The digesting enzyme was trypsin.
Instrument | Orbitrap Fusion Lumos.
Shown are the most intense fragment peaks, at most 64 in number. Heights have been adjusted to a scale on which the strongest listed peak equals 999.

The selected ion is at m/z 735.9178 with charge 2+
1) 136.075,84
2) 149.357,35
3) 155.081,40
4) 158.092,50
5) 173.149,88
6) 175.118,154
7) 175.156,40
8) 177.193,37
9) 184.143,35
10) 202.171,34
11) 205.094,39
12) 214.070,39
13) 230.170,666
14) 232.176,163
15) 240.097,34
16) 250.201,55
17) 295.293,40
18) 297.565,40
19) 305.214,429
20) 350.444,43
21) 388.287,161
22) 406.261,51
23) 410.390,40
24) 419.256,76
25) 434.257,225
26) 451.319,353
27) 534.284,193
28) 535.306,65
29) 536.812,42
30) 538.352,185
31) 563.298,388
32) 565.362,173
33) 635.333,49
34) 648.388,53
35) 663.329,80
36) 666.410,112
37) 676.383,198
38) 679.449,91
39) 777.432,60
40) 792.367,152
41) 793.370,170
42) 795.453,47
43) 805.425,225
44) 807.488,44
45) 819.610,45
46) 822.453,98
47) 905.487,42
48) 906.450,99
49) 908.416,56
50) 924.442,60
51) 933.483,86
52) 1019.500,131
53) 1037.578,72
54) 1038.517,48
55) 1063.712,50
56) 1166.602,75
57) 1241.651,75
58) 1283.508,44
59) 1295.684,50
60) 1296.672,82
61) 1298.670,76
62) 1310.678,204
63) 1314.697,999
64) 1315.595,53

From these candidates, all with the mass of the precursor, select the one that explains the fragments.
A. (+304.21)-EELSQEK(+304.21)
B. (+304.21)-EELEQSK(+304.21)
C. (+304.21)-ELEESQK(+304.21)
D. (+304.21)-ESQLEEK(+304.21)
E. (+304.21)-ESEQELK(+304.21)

(+304.21)-EELEQSK(+304.21), candidate B. Match counts for b and y ions: 6 for A, 10 for B, 7 for C, 3 for D and 3 for E.

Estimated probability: 99%
Explained peaks:
305.214: whole tag
563.298: b2
451.319: y1
434.257: b1
805.425: b4
676.383: b3
538.352: y2
666.410: y3
933.483: b5
1037.578: y6
535.306: a2
777.432: a4
648.388: a3
406.261: a1
795.453: y4
905.487: a5
Probable second peptide in the scan: (+304.21)-NDEELNK(+304.21) (2+, m/z 735.41): b2 534.284, y2 565.362, b3 663.329, b4 792.367, y4 807.488, b6 1019.500